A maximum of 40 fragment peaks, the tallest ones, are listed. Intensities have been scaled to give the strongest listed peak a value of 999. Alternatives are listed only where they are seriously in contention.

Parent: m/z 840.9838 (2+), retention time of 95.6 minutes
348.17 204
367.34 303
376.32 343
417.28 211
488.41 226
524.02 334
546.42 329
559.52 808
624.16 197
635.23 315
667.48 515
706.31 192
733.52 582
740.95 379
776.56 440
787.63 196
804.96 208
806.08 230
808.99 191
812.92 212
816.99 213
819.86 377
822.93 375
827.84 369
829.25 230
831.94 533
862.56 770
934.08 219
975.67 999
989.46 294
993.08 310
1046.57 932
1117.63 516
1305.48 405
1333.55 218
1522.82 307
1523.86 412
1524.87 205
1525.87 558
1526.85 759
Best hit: (+42.01)-SAFSEAALEK(+229.16)K(+229.16)
Conf.: high
PTMs: acetylation on the N-terminus, a TMT 6/10/11-plex tag on K10 and a TMT 6/10/11-plex tag on K11; Error: +1.8 ppm; Source protein: Regulation of nuclear pre-mRNA domain-containing protein 1A (RPRD1A, Q96P16); Residues: 2-12; Order not fixed by the main ion series: none
Matched peaks:
348.17: b3
376.32: y1
417.28: b4-H2O
524.02: y5 2+
559.52: y6 2+
624.16: y7 2+
635.23: b6
667.48: y8 2+
706.31: b7
733.52: y2
740.95: y9 2+
776.56: y10 2+
831.94: prec-H2O 2+
862.56: y3
975.67: y4
1046.57: y5
1117.63: y6
1305.48: b10
1333.55: y8

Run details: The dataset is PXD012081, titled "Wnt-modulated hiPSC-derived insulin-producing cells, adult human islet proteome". Organism: Homo sapiens. The sample: run type: fraction series; material: hiPSC-derived pancreatic endocrine cells and adult pancreatic islets (mixed in TMT pool); extract: basic pH reversed-phase peptide fraction. enzyme=trypsin. Fragmentation: CID; instrument: Orbitrap Fusion. Fragment tolerance: 0.5 m/z.